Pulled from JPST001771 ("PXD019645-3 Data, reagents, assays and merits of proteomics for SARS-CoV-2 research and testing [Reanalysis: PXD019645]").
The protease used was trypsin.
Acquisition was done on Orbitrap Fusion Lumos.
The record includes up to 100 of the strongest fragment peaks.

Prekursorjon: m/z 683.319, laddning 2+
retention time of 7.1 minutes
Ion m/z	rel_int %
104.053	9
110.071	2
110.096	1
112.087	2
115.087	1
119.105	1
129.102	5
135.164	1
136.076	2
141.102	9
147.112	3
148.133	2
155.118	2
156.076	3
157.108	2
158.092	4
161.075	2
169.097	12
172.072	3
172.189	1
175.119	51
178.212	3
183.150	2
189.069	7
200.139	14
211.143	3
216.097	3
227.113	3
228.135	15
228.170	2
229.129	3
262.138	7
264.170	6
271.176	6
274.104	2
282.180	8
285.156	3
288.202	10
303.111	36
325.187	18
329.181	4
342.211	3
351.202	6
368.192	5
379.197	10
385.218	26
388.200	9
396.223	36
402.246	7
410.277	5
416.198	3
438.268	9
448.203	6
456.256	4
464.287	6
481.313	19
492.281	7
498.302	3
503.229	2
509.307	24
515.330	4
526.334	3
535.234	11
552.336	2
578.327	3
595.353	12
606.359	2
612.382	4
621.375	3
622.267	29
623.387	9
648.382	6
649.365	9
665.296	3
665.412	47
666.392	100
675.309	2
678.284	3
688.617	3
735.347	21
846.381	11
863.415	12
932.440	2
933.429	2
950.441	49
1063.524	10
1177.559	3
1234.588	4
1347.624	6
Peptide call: MGNLSQLSSGEDK
Reliability: 0.99
Modifications: none
Formula: C54H92N16O23S
Matched intensity: 30%
Bond coverage: 11 of 12
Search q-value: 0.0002
Measured neutral mass: 1364.623 Da
Matched peaks: y9 = 950.44 | b3 = 303.11 | y6 = 622.27 | y7 = 735.35 | y8 = 863.42 | y5 = 535.23 | y8-NH3 = 846.38 | y10 = 1063.52 | immonium M = 104.05 | a4 = 388.20 | y2 = 262.14 | b2 = 189.07 | y4 = 448.20 | y1-H2O = 129.10 | int. LSQ = 329.18 | y12 = 1234.59 | int. GNL = 285.16 | b4 = 416.20 | y11 = 1177.56 | y1 = 147.11 | int. SGE = 274.10 | y9-H2O = 932.44 | b5 = 503.23 | a2 = 161.08